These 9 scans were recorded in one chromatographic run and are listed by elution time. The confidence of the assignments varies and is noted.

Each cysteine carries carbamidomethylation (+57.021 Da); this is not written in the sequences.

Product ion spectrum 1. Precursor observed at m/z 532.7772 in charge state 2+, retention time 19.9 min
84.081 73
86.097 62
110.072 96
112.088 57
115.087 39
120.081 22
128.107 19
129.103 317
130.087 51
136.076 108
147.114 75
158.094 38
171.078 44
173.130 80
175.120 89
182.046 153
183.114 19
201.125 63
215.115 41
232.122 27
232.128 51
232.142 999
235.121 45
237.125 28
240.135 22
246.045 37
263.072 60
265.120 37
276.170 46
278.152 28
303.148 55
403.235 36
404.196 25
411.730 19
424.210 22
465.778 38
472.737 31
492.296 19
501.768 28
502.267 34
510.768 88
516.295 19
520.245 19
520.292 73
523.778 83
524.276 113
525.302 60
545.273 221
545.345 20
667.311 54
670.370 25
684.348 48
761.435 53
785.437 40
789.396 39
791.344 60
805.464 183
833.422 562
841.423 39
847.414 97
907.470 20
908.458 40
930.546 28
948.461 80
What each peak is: y(2) at 232.142, b(7) at 833.422, y(5) at 545.273, imm Y at 136.076, y(7)-NH3 at 847.414, y(1) at 175.120, precursor-H2O^2+ at 523.778, y(8)-NH3 at 948.461, a(2) at 173.130, b(4) at 520.292, b(2) at 201.125, imm R-NH3 at 112.088, y(6)-NH3 at 684.348, y(2)-NH3 at 215.115, y(1)-NH3 at 158.094, internal TY at 265.120, internal TY-CO at 237.125, y(7)-NH3^2+ at 424.210, b(2)-H2O at 183.114, a(4) at 492.296
Proposed sequence: VTYRPTDGR (likely, 70%)

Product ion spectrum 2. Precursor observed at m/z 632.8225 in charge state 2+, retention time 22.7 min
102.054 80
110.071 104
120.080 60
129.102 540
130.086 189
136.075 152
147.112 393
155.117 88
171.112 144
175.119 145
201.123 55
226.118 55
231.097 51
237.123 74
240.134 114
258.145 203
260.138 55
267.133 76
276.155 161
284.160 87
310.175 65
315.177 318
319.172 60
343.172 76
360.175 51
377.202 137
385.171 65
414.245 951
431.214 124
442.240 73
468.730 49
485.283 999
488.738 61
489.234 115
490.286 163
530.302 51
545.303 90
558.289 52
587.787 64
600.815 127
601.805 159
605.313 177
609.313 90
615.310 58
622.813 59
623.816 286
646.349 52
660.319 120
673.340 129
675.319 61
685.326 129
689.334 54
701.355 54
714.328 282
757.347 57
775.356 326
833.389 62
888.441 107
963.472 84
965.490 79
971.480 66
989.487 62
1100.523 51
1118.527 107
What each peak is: no ion series assigned
Proposed sequence: unassigned

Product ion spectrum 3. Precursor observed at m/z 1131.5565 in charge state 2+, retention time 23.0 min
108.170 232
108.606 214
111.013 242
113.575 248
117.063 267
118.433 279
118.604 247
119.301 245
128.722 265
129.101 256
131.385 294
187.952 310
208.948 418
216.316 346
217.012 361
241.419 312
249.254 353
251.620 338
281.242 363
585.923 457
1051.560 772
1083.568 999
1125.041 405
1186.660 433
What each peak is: no ion series assigned
Proposed sequence: no reliable match

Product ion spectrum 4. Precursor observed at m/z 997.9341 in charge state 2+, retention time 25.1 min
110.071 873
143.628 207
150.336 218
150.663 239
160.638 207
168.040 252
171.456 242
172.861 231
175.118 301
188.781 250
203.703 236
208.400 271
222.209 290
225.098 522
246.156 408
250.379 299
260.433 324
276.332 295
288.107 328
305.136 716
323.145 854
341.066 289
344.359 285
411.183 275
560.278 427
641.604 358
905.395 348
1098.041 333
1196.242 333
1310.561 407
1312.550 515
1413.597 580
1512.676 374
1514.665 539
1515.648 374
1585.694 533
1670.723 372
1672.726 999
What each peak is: no ion series assigned
Proposed sequence: no reliable match

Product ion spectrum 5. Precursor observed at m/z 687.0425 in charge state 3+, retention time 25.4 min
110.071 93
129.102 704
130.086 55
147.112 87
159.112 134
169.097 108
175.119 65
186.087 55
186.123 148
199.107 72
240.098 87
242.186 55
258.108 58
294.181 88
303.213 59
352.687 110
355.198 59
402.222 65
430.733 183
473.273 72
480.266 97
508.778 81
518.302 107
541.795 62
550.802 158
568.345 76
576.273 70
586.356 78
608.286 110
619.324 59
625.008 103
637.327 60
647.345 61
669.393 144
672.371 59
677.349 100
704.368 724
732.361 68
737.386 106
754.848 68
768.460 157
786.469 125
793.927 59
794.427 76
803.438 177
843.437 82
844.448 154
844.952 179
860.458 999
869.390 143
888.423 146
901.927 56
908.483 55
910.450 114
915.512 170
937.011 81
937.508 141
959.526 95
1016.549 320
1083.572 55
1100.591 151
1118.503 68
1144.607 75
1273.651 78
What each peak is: y(1)-H2O at 129.102, y(9) at 1016.549, y(8) at 915.512, y(1) at 147.112, y(9)^2+ at 508.778, b(10) at 1144.607, y(1)-NH3 at 130.086
Proposed sequence: MNAEKKLVETIVEGIQEK (unlikely, 30%)

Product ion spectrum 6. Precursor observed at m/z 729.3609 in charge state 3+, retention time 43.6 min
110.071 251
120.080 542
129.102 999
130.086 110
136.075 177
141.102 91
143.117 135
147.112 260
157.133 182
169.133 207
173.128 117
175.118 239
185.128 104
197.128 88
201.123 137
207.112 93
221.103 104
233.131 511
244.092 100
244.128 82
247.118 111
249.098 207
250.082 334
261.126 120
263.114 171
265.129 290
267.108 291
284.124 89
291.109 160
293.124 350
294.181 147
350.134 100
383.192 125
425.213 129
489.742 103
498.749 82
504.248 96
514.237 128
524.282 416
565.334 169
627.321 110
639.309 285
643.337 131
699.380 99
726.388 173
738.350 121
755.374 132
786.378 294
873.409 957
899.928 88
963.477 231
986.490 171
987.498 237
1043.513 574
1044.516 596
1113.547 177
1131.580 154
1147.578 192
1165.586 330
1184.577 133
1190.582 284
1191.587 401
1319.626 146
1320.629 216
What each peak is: no ion series assigned
Proposed sequence: unidentified
Part of the spectrum fits: M(+15.99)IKDSFKEFGISFDVYSR/3 at m/z 729.03, with y(1) at 175.118, b(2) at 261.126, y(3) at 425.213, b(4) at 504.248, y(4) at 524.282, y(5) at 639.309, b(6) at 738.350, y(6) at 786.378, y(7) at 873.409, y(8) at 986.490, y(9) at 1043.513, y(10) at 1190.582, y(11) at 1319.626

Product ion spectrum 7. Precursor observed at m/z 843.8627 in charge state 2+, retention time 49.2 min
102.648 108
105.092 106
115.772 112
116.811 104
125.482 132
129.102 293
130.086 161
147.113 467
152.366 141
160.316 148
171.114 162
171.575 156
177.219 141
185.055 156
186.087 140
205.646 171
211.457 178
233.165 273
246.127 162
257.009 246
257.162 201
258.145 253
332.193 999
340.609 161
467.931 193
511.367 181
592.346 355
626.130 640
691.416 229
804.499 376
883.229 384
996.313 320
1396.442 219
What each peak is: no ion series assigned
Proposed sequence: unassigned

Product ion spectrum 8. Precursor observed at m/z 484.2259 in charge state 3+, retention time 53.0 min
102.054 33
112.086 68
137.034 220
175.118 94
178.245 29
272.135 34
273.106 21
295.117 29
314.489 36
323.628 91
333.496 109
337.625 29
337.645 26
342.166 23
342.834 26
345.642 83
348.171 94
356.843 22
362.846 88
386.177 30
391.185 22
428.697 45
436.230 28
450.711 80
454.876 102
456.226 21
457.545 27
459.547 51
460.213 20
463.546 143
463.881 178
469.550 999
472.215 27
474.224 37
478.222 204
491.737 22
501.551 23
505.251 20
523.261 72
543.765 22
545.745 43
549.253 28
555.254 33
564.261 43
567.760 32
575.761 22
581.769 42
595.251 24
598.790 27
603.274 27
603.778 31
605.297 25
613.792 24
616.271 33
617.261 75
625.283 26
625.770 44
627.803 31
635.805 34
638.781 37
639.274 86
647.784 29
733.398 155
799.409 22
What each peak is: no ion series assigned
Proposed sequence: unknown

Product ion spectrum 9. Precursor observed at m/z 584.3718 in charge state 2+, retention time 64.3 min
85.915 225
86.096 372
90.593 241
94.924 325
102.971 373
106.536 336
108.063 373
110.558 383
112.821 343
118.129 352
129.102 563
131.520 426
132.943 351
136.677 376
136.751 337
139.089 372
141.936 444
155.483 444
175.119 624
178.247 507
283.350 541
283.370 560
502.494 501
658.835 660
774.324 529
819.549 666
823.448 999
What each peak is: no ion series assigned
Proposed sequence: no confident match

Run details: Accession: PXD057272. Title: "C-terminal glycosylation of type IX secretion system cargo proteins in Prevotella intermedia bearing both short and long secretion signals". Species of origin: Prevotella intermedia ATCC 25611 = DSM 20706. The sample: strain: ATCC 25611; medium: brain-heart infusion and tryptic soy broth with hemin, vitamin K and cysteine; time: 24 h growth. Cleaved with trypsin. Instrument = Orbitrap Fusion Lumos.